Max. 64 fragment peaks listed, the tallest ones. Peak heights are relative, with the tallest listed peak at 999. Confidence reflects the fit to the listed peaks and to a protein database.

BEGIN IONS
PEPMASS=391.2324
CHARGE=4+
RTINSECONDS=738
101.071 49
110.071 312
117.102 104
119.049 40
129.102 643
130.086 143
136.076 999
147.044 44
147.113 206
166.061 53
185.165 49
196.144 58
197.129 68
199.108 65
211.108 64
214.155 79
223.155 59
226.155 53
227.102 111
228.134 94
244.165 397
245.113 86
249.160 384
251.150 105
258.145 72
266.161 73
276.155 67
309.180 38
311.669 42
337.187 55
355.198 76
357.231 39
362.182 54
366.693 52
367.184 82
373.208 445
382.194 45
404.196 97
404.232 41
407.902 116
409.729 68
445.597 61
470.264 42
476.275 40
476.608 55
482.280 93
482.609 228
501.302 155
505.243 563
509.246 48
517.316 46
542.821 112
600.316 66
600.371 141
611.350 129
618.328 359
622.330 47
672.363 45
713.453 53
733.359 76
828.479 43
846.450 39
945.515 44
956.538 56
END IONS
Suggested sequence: VQIHKQDIVKPEK
Posterior probability: 0.99
Not ruled out: n/a
Modified residues: none
Elemental formula: C70H120N20O20
Precursor mass error: +1.1 ppm
Explained intensity: 39%
Bonds covered: 11 of 12
Protein: Triadin (TRDN, Q13061)
Precursor neutral mass: 1560.900 Da
Stretches of unproven order: V1-Q2
Fragment matches: 101.071 is immonium Q | 110.071 is immonium H | 129.102 is y1-H2O | 130.086 is y1-NH3 | 147.113 is y1 | 211.108 is b2-NH3 | 228.134 is b2 | 258.145 is y2-H2O | 276.155 is y2 | 355.198 is y3-H2O | 357.231 is y6^2 | 373.208 is y3 | 407.902 is y10^3 | 445.597 is y11^3 | 470.264 is y8-NH3^2 | 501.302 is y4 | 509.246 is int HKQD | 542.821 is y9^2 | 600.371 is y5 | 611.350 is y10^2 | 713.453 is y6 | 828.479 is y7 | 945.515 is b8-NH3 | 956.538 is y8

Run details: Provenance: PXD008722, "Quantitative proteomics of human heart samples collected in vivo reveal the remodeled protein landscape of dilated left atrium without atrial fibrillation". Origin (species): Homo sapiens. Conditions of this sample: material: right atrium biopsy; clinical group: mitral valve regurgitation; fraction: 7. enzyme=trypsin. Spectra were recorded on Q Exactive using HCD fragmentation.